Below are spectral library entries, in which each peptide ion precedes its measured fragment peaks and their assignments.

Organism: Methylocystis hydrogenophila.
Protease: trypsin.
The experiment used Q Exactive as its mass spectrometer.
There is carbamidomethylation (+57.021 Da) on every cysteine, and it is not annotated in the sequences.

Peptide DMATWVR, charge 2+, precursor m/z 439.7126
70.066 <14>; 72.082 <14> (imm V); 74.061 <6> (imm T); 84.081 <3>; 86.097 <50>; 87.045 <6>; 88.040 <8> (a1); 104.053 <16> (imm M); 110.072 <6>; 120.081 <21>
129.102 <5>; 130.065 <3>; 143.118 <7>; 147.113 <4>; 153.066 <6>; 157.134 <4>; 159.092 <7> (imm W); 171.076 <82>; 173.092 <4> (int(AT)); 175.089 <3>
175.119 <24> (y1); 187.144 <9>; 219.080 <100> (a2); 229.064 <3> (b2-H2O); 247.075 <36> (b2); 257.161 <7> (y2-NH3); 274.187 <9> (y2); 288.135 <3> (int(TW)); 318.112 <5> (b3); 424.857 <6>
425.189 <4>; 443.237 <4> (y3-NH3); 444.293 <4>; 460.266 <19> (y3); 531.290 <5>; 551.729 <7>; 561.315 <39> (y4); 614.342 <12> (y5-H2O); 615.336 <4>; 632.352 <88> (y5)
Estimated confidence: 99%

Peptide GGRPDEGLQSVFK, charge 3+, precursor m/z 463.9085
101.071 <13> (imm Q); 102.055 <8> (imm E); 120.081 <40> (imm F); 129.102 <21> (y1-H2O); 130.086 <15> (y1-NH3); 143.118 <19>; 147.113 <28> (y1); 177.102 <15>; 187.108 <6> (int(SV)); 198.087 <5>
213.087 <5> (int(PD)); 271.151 <14> (b3); 276.175 <5>; 294.181 <50> (y2); 295.669 <10> (y5-H2O(2+)); 297.156 <9> (int(QSV-H2O)); 306.639 <6> (b6(2+)); 315.166 <7> (int(QSV)); 326.146 <7> (b7-H2O(2+)); 335.151 <13> (b7(2+))
340.672 <5>; 368.690 <11>; 369.185 <10> (int(RPD)); 377.695 <24>; 391.694 <7> (b8(2+)); 393.250 <8> (y3); 408.232 <6>; 480.282 <38> (y4); 483.231 <37> (b5); 590.331 <13> (y5-H2O)
591.315 <41> (y5-NH3); 608.341 <42> (y5); 612.274 <21> (b6); 641.300 <8> (a7); 651.284 <9> (b7-H2O); 669.294 <100> (b7); 721.416 <15>; 754.383 <11> (a8); 778.446 <8> (y7); 782.379 <21> (b8)
Estimated confidence: 99%

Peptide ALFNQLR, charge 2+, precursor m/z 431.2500
70.066 <5>; 72.081 <3>; 86.097 <100> (imm L/I); 101.071 <4> (imm Q); 110.072 <2>; 120.081 <44> (imm F); 129.103 <3>; 131.118 <8>; 157.134 <88> (a2); 162.095 <6>
175.119 <13> (y1); 185.129 <26> (b2); 225.123 <3>; 233.165 <6> (int(LF-CO)); 242.150 <5> (int(QL)); 243.109 <2> (int(NQ)); 261.160 <2> (int(LF)); 262.119 <3> (int(FN)); 288.203 <6> (y2); 308.166 <2>
322.164 <2>; 330.676 <3> (y5-NH3(2+)); 339.190 <4> (y5(2+)); 361.029 <2>; 366.196 <5>; 390.178 <2> (int(FNQ)); 399.235 <2> (y3-NH3); 416.261 <8> (y3); 435.273 <7>; 513.277 <3> (y4-NH3)
530.305 <36> (y4); 550.299 <2>; 559.324 <2>; 621.336 <20>; 660.347 <4> (y5-NH3); 672.405 <3>; 677.373 <78> (y5); 732.365 <3>; 749.395 <6>; 790.457 <2> (y6)
Estimated confidence: 99%

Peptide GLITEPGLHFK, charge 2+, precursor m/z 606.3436
84.045 <5> (imm E-H2O); 84.081 <6> (imm K-NH3); 86.097 <100> (imm L/I); 89.071 <4>; 110.072 <14> (imm H); 120.081 <22> (imm F); 129.102 <9> (y1-H2O); 130.087 <5> (y1-NH3); 136.076 <13>; 143.118 <24> (a2)
147.113 <10> (y1); 159.092 <5>; 171.113 <17> (b2); 175.119 <8>; 187.144 <5> (int(IT-CO)); 197.128 <11> (int(IT-H2O)); 200.103 <8>; 203.102 <5>; 207.113 <29>; 215.139 <13> (int(IT))
219.149 <4>; 235.107 <5>; 255.108 <4>; 284.197 <7> (b3); 333.193 <4>; 349.702 <5> (y6(2+)); 367.235 <6> (b4-H2O); 383.192 <5>; 385.247 <5> (b4); 405.223 <11> (y7-H2O(2+))
431.241 <11> (y3); 552.295 <6> (int(PGLHF)); 636.333 <9>; 698.398 <57> (y6); 809.431 <8> (y7-H2O); 826.400 <4>; 827.442 <8> (y7); 928.489 <37> (y8); 977.506 <7>; 1041.577 <7> (y9)
Estimated confidence: 99%

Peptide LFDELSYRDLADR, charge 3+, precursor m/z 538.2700
120.081 <57> (imm F); 129.102 <4>; 136.076 <8> (imm Y); 157.134 <8> (int(LA-CO)); 175.119 <27> (y1); 185.129 <6> (int(LA)); 193.097 <6>; 201.123 <6> (int(LS)); 215.139 <4>; 233.165 <38> (a2)
245.077 <5> (int(DE)); 261.159 <7> (b2); 274.188 <6>; 358.162 <5> (int(DEL)); 474.267 <27> (y4); 498.249 <8> (y8(2+)); 554.790 <14> (y9(2+)); 571.286 <3> (y5-H2O); 589.294 <5> (y5); 605.339 <6>
610.303 <4> (y10-H2O(2+)); 619.313 <33> (y10(2+)); 623.315 <4>; 668.315 <4> (y11-NH3(2+)); 676.826 <100> (y11(2+)); 707.344 <4>; 724.361 <8>; 750.359 <57> (y12(2+)); 755.364 <3>; 764.356 <4>
782.368 <4>; 793.408 <3>; 833.446 <4>; 855.394 <4>; 879.383 <11>; 891.452 <4>; 978.469 <5> (y8-NH3); 1026.454 <6>; 1178.541 <5>; 1325.596 <3>
Estimated confidence: 99%

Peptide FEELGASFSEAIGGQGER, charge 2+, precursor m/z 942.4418
171.112 <7> (int(LG)); 175.119 <22> (y1); 187.143 <9>; 215.139 <15>; 249.123 <36> (a2); 259.091 <9> (int(EE)); 277.118 <66> (b2); 361.184 <14> (y3); 406.161 <66> (b3); 500.236 <8>
519.242 <9> (b4); 534.216 <7>; 546.265 <16> (y5); 576.261 <6> (b5); 603.285 <86> (y6); 647.298 <7> (b6); 708.327 <8>; 716.370 <28> (y7); 717.347 <7>; 787.407 <35> (y8)
788.398 <9>; 916.450 <26> (y9); 917.441 <9>; 933.928 <6> (prec-NH3(2+)); 963.486 <8>; 985.015 <7>; 1003.482 <71> (y10); 1150.549 <55> (y11); 1190.584 <8>; 1191.616 <16>
1219.559 <7>; 1220.561 <8> (y12-NH3); 1237.583 <93> (y12); 1261.620 <6>; 1262.651 <14>; 1308.624 <37> (y13); 1347.615 <8>; 1365.642 <100> (y14); 1478.723 <25> (y15); 1607.767 <12> (y16)
Estimated confidence: 99%